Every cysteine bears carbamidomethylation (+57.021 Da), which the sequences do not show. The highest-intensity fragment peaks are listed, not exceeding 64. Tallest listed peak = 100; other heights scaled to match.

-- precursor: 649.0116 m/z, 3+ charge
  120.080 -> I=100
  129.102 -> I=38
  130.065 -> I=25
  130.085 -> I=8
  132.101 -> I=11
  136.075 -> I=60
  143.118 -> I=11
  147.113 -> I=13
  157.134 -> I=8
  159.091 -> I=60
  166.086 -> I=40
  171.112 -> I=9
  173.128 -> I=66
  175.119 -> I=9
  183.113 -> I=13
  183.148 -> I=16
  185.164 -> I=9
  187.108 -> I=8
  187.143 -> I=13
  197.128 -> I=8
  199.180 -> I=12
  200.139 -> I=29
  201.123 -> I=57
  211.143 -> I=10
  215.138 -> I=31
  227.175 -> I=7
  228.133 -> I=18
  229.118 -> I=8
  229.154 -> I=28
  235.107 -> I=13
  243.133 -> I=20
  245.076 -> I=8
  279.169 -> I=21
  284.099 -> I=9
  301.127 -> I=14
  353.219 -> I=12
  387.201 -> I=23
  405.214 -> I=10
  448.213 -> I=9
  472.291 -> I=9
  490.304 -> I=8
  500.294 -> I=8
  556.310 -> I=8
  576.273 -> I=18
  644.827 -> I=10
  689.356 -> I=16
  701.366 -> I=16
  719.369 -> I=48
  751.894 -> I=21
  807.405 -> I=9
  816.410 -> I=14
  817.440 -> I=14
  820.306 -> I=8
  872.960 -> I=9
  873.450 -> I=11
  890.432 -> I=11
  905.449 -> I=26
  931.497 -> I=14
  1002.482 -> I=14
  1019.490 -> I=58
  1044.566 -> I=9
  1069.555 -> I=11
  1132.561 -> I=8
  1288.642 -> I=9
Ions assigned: 175.119 = y_1 | 448.213 = y_4 | 576.273 = y_5 | 689.356 = y_6 | 817.440 = y_7 | 931.497 = y_8 | 1044.566 = y_9 | 1288.642 = y_11 | 644.827 = y_11^2 | 701.366 = y_12^2 | 751.894 = y_13^2 | 816.410 = y_14^2 | 872.960 = y_15^2 | 201.123 = b_2 | 807.405 = y_14-H2O^2 | 183.113 = b_2-H2O | 173.128 = a_2
Peptide candidates:
1. SLIETLDELNKIQSEGR (almost certain, 99%)
Mods: none | Elemental formula: C82H141N23O31 | Error: -1.8 ppm | Matched intensity: 25% | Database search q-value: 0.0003 | Neutral mass: 1944.013 Da

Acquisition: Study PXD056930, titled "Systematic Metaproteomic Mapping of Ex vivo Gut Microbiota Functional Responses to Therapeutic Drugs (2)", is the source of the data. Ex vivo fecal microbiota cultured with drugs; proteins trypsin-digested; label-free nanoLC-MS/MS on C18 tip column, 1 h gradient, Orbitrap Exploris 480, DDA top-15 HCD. The sample: organism: human gut metagenome; material: feces (ex vivo cultured gut microbiota). Cleavage enzyme: trypsin. For these measurements the instrument was Orbitrap Exploris 480 and fragmentation was done by HCD.